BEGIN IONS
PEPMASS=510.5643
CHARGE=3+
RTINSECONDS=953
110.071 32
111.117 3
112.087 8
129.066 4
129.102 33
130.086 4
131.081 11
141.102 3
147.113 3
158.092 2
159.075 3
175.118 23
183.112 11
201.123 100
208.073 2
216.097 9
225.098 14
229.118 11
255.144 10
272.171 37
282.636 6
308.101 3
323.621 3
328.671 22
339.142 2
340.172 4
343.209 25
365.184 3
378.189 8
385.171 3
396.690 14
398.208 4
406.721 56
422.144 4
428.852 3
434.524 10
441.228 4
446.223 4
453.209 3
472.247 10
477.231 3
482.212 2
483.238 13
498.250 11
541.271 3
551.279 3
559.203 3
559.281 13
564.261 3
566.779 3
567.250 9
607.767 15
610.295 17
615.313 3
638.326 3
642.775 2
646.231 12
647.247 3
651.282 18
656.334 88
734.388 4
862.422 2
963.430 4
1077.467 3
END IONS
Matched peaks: {"175.12": "y1", "272.17": "y2", "343.21": "y3", "472.25": "y4", "559.28": "y5", "656.33": "y6", "328.67": "y6++", "406.72": "y7++", "963.43": "y8", "1077.47": "y9", "607.77": "y10++", "651.28": "y11++", "434.52": "y11+++", "229.12": "b2", "453.21": "b4", "567.25": "b5", "158.09": "y1-NH3", "255.14": "y2-NH3", "541.27": "y5-H2O", "638.33": "y6-H2O", "398.21": "y7-NH3++", "642.78": "y11-NH3++", "201.12": "a2", "225.10": "internal SH", "308.10": "internal C(triox)R", "339.14": "internal SHN", "385.17": "internal PSEA", "422.14": "internal NC(triox)R", "559.20": "internal HNC(triox)R", "110.07": "imm(H)", "112.09": "imm(R-NH3)"}
Candidate: DLSHNC(triox)RPSEAPR - high, 90%
Neutral mass: 1528.671 Da

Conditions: Sampled organism(s): Moorella thermoacetica ATCC 39073. The study asks how sporulation temperature affects the structure and protein composition of Moorella thermoacetica spores. Spores were produced at the optimal (55 °C) or low-limit (45 °C) temperature, and total spore protein extracts were compared by label-free shotgun proteomics on three biological replicates per temperature. Sample conditions: strain: ATCC 39073; material: spores; treatment: sporulation at 55 °C; medium: meat liver agar; extract: total spore protein extract. The proteins underwent trypsin digestion. Spectra from Exactive Plus, fragmentation method HCD.